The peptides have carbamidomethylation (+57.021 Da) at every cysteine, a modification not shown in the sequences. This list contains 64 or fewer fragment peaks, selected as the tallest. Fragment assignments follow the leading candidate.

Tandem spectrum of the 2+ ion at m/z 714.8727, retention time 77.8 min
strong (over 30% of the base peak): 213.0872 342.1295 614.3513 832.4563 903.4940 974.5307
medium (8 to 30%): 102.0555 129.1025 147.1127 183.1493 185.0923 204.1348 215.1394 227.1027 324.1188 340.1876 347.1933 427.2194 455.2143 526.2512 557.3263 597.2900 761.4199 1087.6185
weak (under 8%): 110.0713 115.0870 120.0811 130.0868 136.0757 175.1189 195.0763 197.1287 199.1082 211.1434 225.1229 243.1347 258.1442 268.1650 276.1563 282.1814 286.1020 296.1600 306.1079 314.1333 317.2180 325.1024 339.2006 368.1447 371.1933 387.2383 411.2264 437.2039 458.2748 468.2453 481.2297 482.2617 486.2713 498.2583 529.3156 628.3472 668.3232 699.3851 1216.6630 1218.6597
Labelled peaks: y1 +K = 147.1127; y2 +E = 276.1563; y3 +A = 347.1933; y5 +PI = 557.3263; y6 +G = 614.3513; y7 +F = 761.4199; y8 +A = 832.4563; y9 +A = 903.4940; y10 +A = 974.5307; y11 +L = 1087.6185; y12 +E = 1216.6630; b2 +DP = 213.0872; b3 +E = 342.1295; b4 +L = 455.2143; b5 +A = 526.2512; b6 +A = 597.2900; b7 +A = 668.3232; y1-H2O = 129.1025; y1-NH3 = 130.0868; y2-H2O = 258.1442; b2-H2O = 195.0763; b3-H2O = 324.1188; b4-H2O = 437.2039; a2 = 185.0923; a3 = 314.1333; a4 = 427.2194; a5 = 498.2583; internal PI-CO = 183.1493; internal PE-CO = 199.1082; internal PI = 211.1434; internal EL-CO = 215.1394; internal EL-H2O = 225.1229; internal PE = 227.1027; internal EL = 243.1347; internal GPI = 268.1650; internal PIA = 282.1814; internal GPIA = 339.2006; internal PEL = 340.1876; internal PELA = 411.2264; internal PELAA = 482.2617; imm(E) = 102.0555; imm(F) = 120.0811
ID: DPELAAAFGPIAEK (secure)
Calculated monoisotopic mass: 1427.7296 Da
Explained intensity: 89%
Backbone bonds with an ion: 11 of 13
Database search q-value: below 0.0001
Stretches of unproven order: D1-P2, P10-I11

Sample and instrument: The biological material was derived from Microbacterium sp. The sample: strain: HG3. Proteins were digested with trypsin. The instrument was Q Exactive HF.